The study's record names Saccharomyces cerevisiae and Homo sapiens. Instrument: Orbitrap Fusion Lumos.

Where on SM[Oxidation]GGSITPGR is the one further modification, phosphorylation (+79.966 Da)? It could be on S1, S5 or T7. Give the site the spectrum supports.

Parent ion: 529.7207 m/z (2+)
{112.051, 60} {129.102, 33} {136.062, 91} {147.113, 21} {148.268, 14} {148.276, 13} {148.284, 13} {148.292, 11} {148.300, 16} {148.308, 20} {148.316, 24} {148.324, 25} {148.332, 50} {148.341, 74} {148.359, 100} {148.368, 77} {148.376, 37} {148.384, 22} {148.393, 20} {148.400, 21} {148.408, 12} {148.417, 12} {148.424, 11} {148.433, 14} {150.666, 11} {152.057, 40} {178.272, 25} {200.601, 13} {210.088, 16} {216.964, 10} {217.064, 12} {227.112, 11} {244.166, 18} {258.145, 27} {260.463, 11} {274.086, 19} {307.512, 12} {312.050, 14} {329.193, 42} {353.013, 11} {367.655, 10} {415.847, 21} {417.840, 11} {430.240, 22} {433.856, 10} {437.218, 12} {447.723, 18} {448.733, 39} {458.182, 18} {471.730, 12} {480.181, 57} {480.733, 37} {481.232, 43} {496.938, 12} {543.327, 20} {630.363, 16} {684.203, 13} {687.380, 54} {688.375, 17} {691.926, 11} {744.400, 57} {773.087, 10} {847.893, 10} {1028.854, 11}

y(6) at 630.363, y(7) at 687.380 and y(8) at 744.400 can be explained by S1 but not by S5. y(4) at 430.240, y(7) at 687.380 and y(8) at 744.400 can be explained by S1 but not by T7. The location is S1: S[Phospho]M[Oxidation]GGSITPGR.

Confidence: confident, 99%
Labelled peaks: 217.064 is b(2)-H3PO4; 274.086 is b(3)-H3PO4; 329.193 is y(3); 430.240 is y(4); 437.218 is y(9)-H2O^2; 480.733 is prec-H3PO4^2; 481.232 is prec-H3PO4^2 isotope; 543.327 is y(5); 630.363 is y(6); 687.380 is y(7); 688.375 is y(7) isotope; 744.400 is y(8)